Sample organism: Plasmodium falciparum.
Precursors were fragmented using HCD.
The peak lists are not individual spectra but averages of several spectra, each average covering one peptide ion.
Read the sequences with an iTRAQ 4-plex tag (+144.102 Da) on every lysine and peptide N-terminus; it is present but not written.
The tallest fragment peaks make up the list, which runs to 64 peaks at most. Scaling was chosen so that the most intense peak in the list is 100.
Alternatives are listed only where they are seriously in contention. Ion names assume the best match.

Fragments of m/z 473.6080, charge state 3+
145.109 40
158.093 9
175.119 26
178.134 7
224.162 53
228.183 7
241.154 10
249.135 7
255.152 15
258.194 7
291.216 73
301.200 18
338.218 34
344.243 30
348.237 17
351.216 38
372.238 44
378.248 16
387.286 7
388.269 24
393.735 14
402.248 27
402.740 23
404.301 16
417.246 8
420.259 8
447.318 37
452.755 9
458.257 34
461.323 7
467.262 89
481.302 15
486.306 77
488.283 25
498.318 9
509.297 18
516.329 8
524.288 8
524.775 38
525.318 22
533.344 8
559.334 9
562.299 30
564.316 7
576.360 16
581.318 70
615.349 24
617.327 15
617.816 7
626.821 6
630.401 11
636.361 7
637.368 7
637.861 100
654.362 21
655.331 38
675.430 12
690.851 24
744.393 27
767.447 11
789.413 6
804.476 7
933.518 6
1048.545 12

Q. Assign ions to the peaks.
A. 175.119 -> y1, 447.318 -> y2, 224.162 -> y2(2+), 576.360 -> y3, 675.430 -> y4, 338.218 -> y4(2+), 804.476 -> y5, 402.740 -> y5(2+), 933.518 -> y6, 467.262 -> y6(2+), 1048.545 -> y7, 524.775 -> y7(2+), 581.318 -> y8(2+), 258.194 -> b1, 486.306 -> b3, 615.349 -> b4, 744.393 -> b5, 158.093 -> y1-17, 559.334 -> y3-17, 393.735 -> y5-18(2+), 458.257 -> y6-18(2+), 402.248 -> internal-EK, 145.109 -> cleaved tag

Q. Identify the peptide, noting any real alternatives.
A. LIDEEVEKR, 99%